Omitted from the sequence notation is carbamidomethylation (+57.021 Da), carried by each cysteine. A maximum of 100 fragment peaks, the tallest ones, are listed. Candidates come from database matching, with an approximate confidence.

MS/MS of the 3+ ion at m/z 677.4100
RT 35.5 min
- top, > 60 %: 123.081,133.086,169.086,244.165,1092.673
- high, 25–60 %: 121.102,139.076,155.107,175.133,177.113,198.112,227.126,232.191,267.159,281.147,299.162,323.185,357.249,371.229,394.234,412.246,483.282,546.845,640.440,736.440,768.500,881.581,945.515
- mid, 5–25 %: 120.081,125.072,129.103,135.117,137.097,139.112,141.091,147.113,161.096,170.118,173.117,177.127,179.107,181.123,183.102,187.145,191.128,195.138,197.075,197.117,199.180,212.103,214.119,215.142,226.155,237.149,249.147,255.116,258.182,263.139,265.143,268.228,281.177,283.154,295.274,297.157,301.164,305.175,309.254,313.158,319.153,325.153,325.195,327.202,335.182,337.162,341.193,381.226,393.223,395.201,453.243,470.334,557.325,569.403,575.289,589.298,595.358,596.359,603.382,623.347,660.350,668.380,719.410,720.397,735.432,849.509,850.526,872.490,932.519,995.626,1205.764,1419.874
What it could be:
  [Acetyl]-GVTIAQGGVLPNIQAVLLPK, fairly high, 90%
Molecular formula: C93H160N24O26
Calculated mass: 2029.1936 Da
Error: +7.2 ppm
Backbone bonds with an ion: 11 of 19
Measured neutral mass: 2029.208 Da
Stretches of unproven order: G1-V9
Annotated peaks: 129.103: y1-H2O | 147.113: y1 | 214.119: internal-GGV | 226.155: y2-H2O | 244.165: y2 | 327.202: internal-GGVL | 357.249: y3 | 453.243: internal-PNIQ | 470.334: y4 | 546.845: y10(2+) | 569.403: y5 | 603.382: y11(2+) | 640.440: y6 | 768.500: y7 | 881.581: y8 | 995.626: y9 | 1092.673: y10 | 1205.764: y11

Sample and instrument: The sample was taken from Homo sapiens. Sample details: run type: fraction series; strain: HEK293; material: cells; fraction: 20. Spectra were acquired by HCD fragmentation.